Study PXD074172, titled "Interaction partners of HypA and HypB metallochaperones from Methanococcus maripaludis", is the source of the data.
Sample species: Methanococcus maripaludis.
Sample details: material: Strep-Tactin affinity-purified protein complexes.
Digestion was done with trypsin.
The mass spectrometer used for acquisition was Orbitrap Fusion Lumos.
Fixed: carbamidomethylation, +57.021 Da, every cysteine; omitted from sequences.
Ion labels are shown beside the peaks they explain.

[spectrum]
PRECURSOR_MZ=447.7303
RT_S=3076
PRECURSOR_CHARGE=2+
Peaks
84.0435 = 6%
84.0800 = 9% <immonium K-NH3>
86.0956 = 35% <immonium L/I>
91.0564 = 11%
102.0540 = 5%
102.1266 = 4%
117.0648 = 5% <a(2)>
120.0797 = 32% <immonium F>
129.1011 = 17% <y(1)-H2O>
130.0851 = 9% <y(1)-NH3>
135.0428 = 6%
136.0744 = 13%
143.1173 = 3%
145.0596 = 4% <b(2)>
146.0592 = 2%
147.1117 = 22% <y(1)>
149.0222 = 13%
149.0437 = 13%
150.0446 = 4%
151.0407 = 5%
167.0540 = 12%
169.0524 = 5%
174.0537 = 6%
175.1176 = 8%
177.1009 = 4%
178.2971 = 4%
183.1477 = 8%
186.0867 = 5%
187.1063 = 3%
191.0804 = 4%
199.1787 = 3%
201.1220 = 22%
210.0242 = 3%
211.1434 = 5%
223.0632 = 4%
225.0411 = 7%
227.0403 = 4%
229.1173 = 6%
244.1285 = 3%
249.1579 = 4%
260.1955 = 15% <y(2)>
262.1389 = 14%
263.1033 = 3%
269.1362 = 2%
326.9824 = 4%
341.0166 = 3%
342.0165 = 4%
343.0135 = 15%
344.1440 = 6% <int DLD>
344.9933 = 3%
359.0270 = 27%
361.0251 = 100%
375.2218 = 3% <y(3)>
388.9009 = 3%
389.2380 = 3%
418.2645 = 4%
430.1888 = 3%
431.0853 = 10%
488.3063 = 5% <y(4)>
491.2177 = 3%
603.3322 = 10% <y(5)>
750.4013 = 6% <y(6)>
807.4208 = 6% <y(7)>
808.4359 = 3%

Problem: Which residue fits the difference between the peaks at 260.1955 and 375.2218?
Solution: Gap 115.0263: aspartate (D), residue mass 115.0269.

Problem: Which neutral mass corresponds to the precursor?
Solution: 893.446 Da, which is the difference m/z − 1.00728 multiplied by 2.

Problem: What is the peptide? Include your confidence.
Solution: SGFDLDLK - confident, 99%